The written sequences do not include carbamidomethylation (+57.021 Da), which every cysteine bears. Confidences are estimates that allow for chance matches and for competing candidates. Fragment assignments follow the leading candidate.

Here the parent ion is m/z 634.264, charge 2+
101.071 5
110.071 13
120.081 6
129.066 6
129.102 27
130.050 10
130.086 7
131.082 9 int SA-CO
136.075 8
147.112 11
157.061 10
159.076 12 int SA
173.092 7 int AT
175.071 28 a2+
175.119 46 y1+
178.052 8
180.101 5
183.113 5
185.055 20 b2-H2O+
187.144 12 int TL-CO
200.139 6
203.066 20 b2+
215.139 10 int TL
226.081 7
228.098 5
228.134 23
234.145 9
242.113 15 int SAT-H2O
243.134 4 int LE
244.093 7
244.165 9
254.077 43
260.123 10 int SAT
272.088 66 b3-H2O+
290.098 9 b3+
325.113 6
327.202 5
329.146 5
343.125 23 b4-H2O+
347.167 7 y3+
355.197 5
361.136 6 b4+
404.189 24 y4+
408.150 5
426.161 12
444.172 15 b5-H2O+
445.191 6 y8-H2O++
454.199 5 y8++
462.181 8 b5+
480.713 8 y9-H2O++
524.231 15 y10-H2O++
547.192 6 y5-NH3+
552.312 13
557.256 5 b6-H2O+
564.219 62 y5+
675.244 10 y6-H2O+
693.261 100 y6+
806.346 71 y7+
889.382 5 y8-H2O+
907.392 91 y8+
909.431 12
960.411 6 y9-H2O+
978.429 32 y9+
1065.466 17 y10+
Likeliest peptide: DSSATLECGGDR (prob. 99%)
Modified residues: only the fixed ones | Elemental formula: C47H78N16O23S | Theoretical neutral mass: 1266.5146 Da | Cleavages seen: 9 of 11 | Order taken from the database: D1-S2, G10-D11

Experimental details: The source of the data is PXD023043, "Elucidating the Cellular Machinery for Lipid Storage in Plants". Organism: Nicotiana benthamiana. Leaf lysate GFP-Trap affinity capture, SDS elution, stacking-gel concentration, reduction/alkylation, in-gel trypsin digestion; nanoLC (EASY-nLC 1000, PepMap C18) MS/MS on Q Exactive. Experimental condition: material: leaf GFP affinity capture eluate; extract: GFP-Trap pull-down, in-gel trypsin digest. Protease used: trypsin. The experiment used Q Exactive as its mass spectrometer.